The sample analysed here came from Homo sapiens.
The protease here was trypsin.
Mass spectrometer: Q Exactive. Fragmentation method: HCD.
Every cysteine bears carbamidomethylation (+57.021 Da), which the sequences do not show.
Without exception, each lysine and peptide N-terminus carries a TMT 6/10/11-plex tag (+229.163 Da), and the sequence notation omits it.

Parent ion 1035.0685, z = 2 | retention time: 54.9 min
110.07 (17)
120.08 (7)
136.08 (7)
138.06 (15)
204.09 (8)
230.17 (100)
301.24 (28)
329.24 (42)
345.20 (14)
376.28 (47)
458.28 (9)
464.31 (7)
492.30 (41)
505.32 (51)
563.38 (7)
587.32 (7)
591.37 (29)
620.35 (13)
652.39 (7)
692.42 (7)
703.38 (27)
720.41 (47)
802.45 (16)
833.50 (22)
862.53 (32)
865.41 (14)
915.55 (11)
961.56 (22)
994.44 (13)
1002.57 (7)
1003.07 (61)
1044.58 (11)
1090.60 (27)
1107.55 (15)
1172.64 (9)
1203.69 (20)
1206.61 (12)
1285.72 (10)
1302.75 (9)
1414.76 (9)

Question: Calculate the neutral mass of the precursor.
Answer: Evaluating 2 × (m/z − 1.00728) gives 2068.122 Da.

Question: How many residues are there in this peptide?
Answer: The peptide is 13 residues long.

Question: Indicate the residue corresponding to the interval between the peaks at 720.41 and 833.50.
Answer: Gap: 113.09 | Match: leucine or isoleucine (L/I) | Residue mass: 113.08

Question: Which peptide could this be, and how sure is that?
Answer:
  VYVELQELVM(+15.99)DEK (99%)

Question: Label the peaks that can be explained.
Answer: 376.28 y1; 505.32 y2; 620.35 y3; 329.24 b1; 492.30 b2; 591.37 b3; 720.41 b4; 833.50 b5; 961.56 b6; 1090.60 b7; 1203.69 b8; 1302.75 b9; 703.38 y4-64; 802.45 y5-64; 1044.58 y7-64; 1172.64 y8-64; 1414.76 y10-64; 1285.72 b9-17; 301.24 a1; 464.31 a2; 563.38 a3; 692.42 a4; 1003.07 parent-64(2+); 136.08 immonium Y; 230.17 whole tag

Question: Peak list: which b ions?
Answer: b1, b2, b3, b4, b5, b6, b7, b8 and b9.

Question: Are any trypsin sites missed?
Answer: There are none.